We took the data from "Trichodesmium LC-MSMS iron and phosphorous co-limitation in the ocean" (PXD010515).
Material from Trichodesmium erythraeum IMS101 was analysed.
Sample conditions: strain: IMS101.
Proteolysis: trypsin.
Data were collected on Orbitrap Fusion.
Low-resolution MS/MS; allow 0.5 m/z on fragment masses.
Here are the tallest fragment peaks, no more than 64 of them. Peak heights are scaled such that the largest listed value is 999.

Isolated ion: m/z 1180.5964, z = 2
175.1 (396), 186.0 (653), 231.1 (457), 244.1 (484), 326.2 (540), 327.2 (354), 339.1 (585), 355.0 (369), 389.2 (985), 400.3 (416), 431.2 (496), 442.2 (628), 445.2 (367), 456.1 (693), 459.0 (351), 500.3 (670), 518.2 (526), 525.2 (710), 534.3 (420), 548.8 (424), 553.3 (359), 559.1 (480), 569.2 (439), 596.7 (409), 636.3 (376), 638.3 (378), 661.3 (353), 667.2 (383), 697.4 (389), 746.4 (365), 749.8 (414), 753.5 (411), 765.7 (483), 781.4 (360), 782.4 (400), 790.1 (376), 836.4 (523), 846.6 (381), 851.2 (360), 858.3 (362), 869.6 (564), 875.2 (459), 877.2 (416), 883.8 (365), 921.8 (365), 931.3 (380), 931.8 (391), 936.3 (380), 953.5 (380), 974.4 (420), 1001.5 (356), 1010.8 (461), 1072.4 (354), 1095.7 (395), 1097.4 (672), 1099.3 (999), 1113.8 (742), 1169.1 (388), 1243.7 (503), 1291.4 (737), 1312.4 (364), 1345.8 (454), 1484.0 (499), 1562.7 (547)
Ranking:
1. ELNQTVLAEVTSTVELN[Deamidated]ENQK: more likely than not, 80%
Marked peaks:
- y3, 389.2
- b10, 1097.4
- b3-H2O, 339.1
- b8, 869.6
- y14, 1562.7
- y4, 518.2
- y7, 875.2
- b5-NH3, 569.2
- y8, 974.4
- b6-H2O, 667.2
- y6, 746.4
- b7-NH3, 781.4